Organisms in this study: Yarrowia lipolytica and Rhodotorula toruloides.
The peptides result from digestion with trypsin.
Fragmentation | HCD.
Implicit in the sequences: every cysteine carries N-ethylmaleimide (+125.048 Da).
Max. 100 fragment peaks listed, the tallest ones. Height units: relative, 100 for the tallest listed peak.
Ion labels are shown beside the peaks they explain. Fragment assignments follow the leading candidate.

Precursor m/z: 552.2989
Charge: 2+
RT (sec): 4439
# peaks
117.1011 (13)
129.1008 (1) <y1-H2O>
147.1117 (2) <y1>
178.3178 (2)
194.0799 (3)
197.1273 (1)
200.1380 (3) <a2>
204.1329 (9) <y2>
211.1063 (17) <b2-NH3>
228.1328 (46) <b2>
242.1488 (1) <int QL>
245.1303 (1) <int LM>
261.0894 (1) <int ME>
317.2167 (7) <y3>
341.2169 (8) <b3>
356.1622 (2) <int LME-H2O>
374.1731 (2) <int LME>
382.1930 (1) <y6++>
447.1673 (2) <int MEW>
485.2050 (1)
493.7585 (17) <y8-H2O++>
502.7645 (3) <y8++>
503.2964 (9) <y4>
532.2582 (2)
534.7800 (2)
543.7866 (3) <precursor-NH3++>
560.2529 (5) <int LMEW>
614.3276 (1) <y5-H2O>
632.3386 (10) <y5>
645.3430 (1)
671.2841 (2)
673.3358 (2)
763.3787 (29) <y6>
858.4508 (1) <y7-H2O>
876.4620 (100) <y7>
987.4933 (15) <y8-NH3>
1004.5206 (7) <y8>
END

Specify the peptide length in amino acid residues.
9 residues.

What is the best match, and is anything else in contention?
VQLMEWLGK
P(correct): 99%

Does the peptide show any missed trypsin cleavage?
No site was missed.

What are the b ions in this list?
b2 and b3.

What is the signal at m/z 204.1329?
At m/z 204.1329 the ion is y2, which denotes the last 2 residues (GK), charge 1+.

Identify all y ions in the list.
y1, y2, y3, y4, y5, y6, y7 and y8.